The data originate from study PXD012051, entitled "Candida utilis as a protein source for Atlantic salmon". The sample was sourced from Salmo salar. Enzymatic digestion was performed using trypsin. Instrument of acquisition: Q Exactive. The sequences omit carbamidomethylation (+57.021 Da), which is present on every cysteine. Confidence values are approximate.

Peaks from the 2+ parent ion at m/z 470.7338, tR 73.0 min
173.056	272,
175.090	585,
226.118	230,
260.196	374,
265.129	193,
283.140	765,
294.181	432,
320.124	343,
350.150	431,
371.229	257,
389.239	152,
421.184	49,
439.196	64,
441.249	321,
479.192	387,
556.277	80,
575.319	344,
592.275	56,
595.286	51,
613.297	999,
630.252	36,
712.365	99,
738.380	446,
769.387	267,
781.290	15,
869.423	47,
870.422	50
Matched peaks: 260.196 [y2 +LK], 389.239 [y3 +E], 575.319 [y4 +W], 738.380 [y5 +Y], 869.423 [y6 +M], 371.229 [y3-H2O], 175.090 [a2], 479.192 [internal YWE], 592.275 [internal YWEL], 870.422 [y6 13C]
Ranking:
1. AMYWELK: 99%
PTMs: none
Molecular formula: C45H65N9O11S
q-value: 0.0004
From protein: Selenoprotein Pb (selenop2, A0A1S3LYL7)
Position in protein: 106-112
Species: Salmo salar
Measured neutral mass: 939.453 Da
Probable co-eluting peptide: GDGVGDFFK [z=2] - 173.056 [b2], 294.181 [y2], 441.249 [y3], 556.277 [y4], 613.297 [y5], 712.365 [y6], 769.387 [y7]